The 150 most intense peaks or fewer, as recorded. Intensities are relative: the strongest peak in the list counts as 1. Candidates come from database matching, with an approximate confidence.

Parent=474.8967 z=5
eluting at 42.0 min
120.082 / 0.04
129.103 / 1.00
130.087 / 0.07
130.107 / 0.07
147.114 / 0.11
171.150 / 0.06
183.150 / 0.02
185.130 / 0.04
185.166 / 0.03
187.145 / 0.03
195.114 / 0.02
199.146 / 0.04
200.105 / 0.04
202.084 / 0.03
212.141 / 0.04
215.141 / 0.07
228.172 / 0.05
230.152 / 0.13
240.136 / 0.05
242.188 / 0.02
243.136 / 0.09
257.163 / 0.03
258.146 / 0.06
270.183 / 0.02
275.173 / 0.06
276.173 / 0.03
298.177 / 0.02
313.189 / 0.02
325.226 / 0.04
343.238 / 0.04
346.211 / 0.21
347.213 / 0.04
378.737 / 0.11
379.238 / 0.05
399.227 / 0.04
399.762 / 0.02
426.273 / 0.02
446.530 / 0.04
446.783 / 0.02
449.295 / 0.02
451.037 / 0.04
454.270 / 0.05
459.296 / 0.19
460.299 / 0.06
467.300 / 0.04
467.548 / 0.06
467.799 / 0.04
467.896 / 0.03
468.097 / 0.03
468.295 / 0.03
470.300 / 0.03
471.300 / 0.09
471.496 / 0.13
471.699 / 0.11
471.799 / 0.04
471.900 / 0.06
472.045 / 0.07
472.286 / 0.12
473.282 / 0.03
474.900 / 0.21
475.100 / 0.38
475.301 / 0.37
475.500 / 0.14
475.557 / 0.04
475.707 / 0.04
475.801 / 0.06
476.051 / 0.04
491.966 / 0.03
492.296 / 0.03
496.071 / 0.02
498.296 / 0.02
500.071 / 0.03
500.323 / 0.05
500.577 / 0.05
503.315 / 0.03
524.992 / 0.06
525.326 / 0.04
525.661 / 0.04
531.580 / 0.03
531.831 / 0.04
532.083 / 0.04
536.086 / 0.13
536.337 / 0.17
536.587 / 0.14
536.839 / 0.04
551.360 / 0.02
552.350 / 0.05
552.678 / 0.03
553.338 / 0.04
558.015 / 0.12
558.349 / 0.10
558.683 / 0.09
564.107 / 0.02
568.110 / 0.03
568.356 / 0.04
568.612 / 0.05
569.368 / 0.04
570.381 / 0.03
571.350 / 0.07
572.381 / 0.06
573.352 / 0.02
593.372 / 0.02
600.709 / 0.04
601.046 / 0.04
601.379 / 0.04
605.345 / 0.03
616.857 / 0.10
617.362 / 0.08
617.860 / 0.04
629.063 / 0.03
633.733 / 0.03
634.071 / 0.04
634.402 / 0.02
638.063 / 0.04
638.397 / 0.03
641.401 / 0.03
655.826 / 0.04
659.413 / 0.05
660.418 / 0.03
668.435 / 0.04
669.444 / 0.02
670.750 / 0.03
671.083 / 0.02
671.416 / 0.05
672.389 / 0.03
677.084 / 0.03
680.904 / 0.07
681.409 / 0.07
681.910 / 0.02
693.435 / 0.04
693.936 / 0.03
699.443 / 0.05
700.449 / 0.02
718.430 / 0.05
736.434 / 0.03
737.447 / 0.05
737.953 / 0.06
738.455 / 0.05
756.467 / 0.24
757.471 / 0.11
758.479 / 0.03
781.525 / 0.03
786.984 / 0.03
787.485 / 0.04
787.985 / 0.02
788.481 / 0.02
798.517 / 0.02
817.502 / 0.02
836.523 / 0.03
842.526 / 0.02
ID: TKLEVKVVIKSNFKPSLLAQK
Certainty: near certain, 99%
Not ruled out: none in contention
Theoretical neutral mass: 2369.4410 Da
Mass error: +2.6 ppm
Explained intensity: 72%
Organism: Homo sapiens
Observed mass: 2369.447 Da
Residues the ladder does not order: T1-K2, S11-K14
Assigned peaks: 120.082 [Imm-F] | 129.103 [y1-H2O] | 130.087 [y1-NH3] | 130.107 [y1-H2O iso1] | 147.114 [y1] | 171.150 [int(VV-CO)] | 185.130 [int(LA)] | 199.146 [int(VV)] | 200.105 [int(AQ)] | 202.084 [int(SN)] | 212.141 [b2-H2O] | 215.141 [int(LE-CO)] | 228.172 [int(VK)] | 230.152 [b2] | 242.188 [int(KL)] | 243.136 [int(LE)] | 257.163 [y2-H2O] | 258.146 [y2-NH3] | 275.173 [y2] | 276.173 [int(FK)] | 298.177 [int(PSL)] | 313.189 [int(KPS)] | 325.226 [b3-H2O] | 343.238 [b3] | 346.211 [y3] | 347.213 [y3 iso1] | 378.737 [y7^2] | 379.238 [y7^2 iso1] | 399.762 [b7^2] | 426.273 [int(KPSL)] | 449.295 [b8^2] | 454.270 [y12^3] | 459.296 [y4] | 460.299 [y4 iso1] | 470.300 [int(KLEV)] | 471.300 [p-H2O^5] | 471.496 [p-NH3^5] | 471.699 [p-NH3^5 iso1] | 471.900 [p-NH3^5 iso2] | 474.900 [p^5] | 475.100 [p^5 iso1] | 475.301 [p^5 iso2] | 475.500 [p^5 iso3] | 491.966 [y13^3] | 492.296 [y13^3 iso1] | 524.992 [y14^3] | 525.326 [y14^3 iso1] | 525.661 [y14^3 iso2] | 553.338 [b5-H2O] | 558.015 [y15^3] | 558.349 [y15^3 iso1] | 558.683 [y15^3 iso2] | 571.350 [b5] | 572.381 [y5] | 593.372 [p^4] | 600.709 [y16^3] | 601.046 [y16^3 iso1] | 601.379 [y16^3 iso2] | 616.857 [y11^2] | 617.362 [y11^2 iso1] | 617.860 [y11^2 iso2] | 633.733 [y17^3] | 634.071 [y17^3 iso1] | 634.402 [y17^3 iso2] | 638.063 [b17^3] | 638.397 [b17^3 iso1] | 641.401 [y6-H2O] | 659.413 [y6] | 660.418 [y6 iso1] | 672.389 [y12-NH3^2] | 680.904 [y12^2] | 681.409 [y12^2 iso1] | 681.910 [y12^2 iso2] | 699.443 [b6] | 700.449 [b6 iso1] | 737.447 [y13^2] | 737.953 [y13^2 iso1] | 738.455 [y13^2 iso2] | 756.467 [y7] | 757.471 [y7 iso1] | 758.479 [y7 iso2] | 786.984 [y14^2] | 787.485 [y14^2 iso1] | 787.985 [y14^2 iso2] | 788.481 [y14^2 iso3] | 798.517 [b7] | 836.523 [y15^2]

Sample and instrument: Species sampled: Homo sapiens. Proteolysis was carried out with trypsin. Fragmentation type: HCD.